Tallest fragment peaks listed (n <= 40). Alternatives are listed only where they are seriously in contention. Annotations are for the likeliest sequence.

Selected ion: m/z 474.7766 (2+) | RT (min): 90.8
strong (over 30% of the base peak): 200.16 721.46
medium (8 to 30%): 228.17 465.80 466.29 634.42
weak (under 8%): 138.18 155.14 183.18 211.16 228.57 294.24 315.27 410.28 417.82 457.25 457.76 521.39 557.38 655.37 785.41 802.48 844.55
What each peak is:
200.16 a2
211.16 b2-NH3
228.17 b2
294.24 y2
315.27 b3
410.28 b4-H2O
417.82 y7++
465.80 parent-H2O++
521.39 y4
634.42 y5
655.37 b6
721.46 y6
785.41 b7-NH3
802.48 b7
Ranking:
- NLSLNLFK: 99%
Modified residues: none; Calculated mass: 947.5440 Da; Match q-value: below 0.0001; From protein: 60S ribosomal protein L7a (AB1Y20_004130, A0AB34J8A0); Location: 93-100; Precursor neutral mass: 947.539 Da

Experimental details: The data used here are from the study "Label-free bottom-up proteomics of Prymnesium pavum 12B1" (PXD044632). Material from Prymnesium parvum was analysed. Conditions of this sample: strain: 12B1; material: lyophilized cell pellet; extract: tryptic peptides (urea/SDS lysate). Digestion was done with trypsin. MS2 spectra: CID, acquired on Orbitrap Fusion. Expect fragment mass errors of up to 0.5 m/z.